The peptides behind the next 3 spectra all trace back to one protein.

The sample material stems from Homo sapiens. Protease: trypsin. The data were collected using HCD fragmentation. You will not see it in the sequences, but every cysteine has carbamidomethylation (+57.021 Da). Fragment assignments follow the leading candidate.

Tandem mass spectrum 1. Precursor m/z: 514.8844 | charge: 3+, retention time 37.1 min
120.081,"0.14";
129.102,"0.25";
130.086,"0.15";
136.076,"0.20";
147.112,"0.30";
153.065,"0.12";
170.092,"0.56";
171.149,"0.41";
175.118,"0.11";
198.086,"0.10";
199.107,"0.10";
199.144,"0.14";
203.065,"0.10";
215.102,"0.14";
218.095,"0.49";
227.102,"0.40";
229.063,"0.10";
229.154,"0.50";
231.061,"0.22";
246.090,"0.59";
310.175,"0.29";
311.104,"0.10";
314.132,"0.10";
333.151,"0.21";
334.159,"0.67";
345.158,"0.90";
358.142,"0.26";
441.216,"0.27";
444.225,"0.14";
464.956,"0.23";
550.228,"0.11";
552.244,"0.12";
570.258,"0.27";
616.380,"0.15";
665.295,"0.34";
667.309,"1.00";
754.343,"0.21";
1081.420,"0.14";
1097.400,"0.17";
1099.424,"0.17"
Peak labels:
ion	m/z
y5	667.309
b3	345.158
y5++	334.159
b2	246.090
a2	218.095
internal-VV-CO	171.149
internal-PE	227.102
y1	147.112
y2	310.175
y3	441.216
y4	570.258
internal-PEM	358.142
y1-H2O	129.102
internal-DD	231.061
y6	754.343
immonium Y	136.076
y9	1099.424
y1-NH3	130.086
internal-VD	215.102
y9-H2O	1081.420
b4	444.225
internal-VV	199.144
y4-H2O	552.244
internal-DS	203.065
internal-SPE	314.132
b2-NH3	229.063
internal-PE-CO	199.107
Ranked matches:
* NMVVDDDSPEMYK, very strong, 99%

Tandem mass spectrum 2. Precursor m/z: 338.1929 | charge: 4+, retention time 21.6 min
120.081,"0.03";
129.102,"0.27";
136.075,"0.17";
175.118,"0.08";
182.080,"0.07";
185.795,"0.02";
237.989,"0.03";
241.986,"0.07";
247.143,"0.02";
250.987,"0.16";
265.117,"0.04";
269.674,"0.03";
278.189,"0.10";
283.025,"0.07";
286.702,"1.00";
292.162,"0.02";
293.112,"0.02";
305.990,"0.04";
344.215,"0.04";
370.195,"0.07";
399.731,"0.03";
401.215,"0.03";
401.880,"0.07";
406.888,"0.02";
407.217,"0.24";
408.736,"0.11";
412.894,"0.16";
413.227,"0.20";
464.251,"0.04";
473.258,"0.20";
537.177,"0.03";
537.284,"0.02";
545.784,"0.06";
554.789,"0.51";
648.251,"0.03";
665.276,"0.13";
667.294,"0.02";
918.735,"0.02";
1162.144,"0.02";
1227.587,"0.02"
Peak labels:
ion	m/z
y4++	286.702
y8++	554.789
y7++	473.258
y9+++ M+1	413.227
immonium Y	136.075
y9+++	412.894
y6++	408.736
y4-NH3++	278.189
y1	175.118
y8+++	370.195
y8-H2O++	545.784
internal-YE-CO	265.117
y5++	344.215
y7-H2O++	464.251
y6-H2O++	399.731
internal-YEED	537.177
internal-YE	293.112
Ranked matches:
* IKYEEDKRIR, very strong, 99%

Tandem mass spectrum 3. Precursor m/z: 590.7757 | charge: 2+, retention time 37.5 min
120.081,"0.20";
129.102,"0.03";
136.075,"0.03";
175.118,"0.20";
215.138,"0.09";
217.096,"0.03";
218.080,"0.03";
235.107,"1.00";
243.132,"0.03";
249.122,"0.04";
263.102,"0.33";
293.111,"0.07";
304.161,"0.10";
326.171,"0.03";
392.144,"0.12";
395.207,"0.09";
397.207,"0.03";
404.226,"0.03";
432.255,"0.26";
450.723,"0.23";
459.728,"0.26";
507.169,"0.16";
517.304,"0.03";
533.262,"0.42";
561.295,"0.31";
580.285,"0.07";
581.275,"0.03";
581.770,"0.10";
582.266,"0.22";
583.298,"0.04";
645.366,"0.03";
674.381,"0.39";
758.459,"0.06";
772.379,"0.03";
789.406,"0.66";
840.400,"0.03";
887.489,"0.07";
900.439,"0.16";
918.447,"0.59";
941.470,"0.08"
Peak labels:
ion	m/z
a2	235.107
y6	789.406
y7	918.447
y8++	533.262
y5	674.381
b2	263.102
y4	561.295
y3	432.255
y7++	459.728
y7-H2O++	450.723
prec-NH3++	582.266
y1	175.118
immonium F	120.081
b4	507.169
y7-H2O	900.439
b3	392.144
prec-H2O++	581.770
y2	304.161
y6++	395.207
internal-LE-CO	215.138
internal-LE	243.132
y6-NH3	772.379
Ranked matches:
* N[Deamidated]FEDLEKER, very strong, 99%

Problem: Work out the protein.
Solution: Nexilin (NEXN, Q0ZGT2).

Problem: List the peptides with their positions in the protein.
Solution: NFEDLEKER (188-196), IKYEEDKRIR (202-211), NMVVDDDSPEMYK (350-362).

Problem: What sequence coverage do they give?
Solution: 5% of the sequence (32 out of 675 residues).